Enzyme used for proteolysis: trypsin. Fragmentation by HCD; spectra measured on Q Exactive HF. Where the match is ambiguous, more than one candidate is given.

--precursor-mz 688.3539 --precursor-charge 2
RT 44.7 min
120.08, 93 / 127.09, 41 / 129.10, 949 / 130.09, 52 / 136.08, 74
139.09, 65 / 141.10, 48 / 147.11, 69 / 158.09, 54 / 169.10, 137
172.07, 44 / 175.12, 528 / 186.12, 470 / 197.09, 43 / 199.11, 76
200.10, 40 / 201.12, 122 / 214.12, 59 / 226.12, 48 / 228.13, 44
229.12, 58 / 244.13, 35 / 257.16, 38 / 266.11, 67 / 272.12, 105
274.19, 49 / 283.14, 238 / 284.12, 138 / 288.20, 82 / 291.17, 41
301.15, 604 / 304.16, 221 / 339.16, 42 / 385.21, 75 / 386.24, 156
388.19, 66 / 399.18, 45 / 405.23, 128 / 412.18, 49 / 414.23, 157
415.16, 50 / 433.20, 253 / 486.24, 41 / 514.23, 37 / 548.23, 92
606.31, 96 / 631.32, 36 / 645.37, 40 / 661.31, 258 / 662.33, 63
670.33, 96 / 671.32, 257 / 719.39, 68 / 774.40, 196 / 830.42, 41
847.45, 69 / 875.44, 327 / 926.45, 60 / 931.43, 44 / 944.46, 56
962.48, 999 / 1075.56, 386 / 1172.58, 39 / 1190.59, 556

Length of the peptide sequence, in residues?
Peptide length = 12 residues.

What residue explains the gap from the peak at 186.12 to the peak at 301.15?
gap=115.03; residue=aspartate (D); residue mass=115.03

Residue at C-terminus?
Arginine, i.e. R.

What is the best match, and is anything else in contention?
GKDISTILDEER
P(correct): 99%
Lower-ranked matches: nothing close

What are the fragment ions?
175.12 y1, 304.16 y2, 433.20 y3, 548.23 y4, 661.31 y5, 774.40 y6, 875.44 y7, 962.48 y8, 1075.56 y9, 1190.59 y10, 186.12 b2, 301.15 b3, 414.23 b4, 158.09 y1-NH3, 944.46 y8-H2O, 1172.58 y10-H2O, 169.10 b2-NH3, 283.14 b3-H2O, 284.12 b3-NH3, 386.24 a4, 201.12 int. IS, 229.12 int. DI, 244.13 int. KD

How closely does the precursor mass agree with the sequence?
Error -4.2 ppm vs. calculated m/z 688.3568.

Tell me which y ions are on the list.
y1, y2, y3, y4, y5, y6, y7, y8, y9 and y10.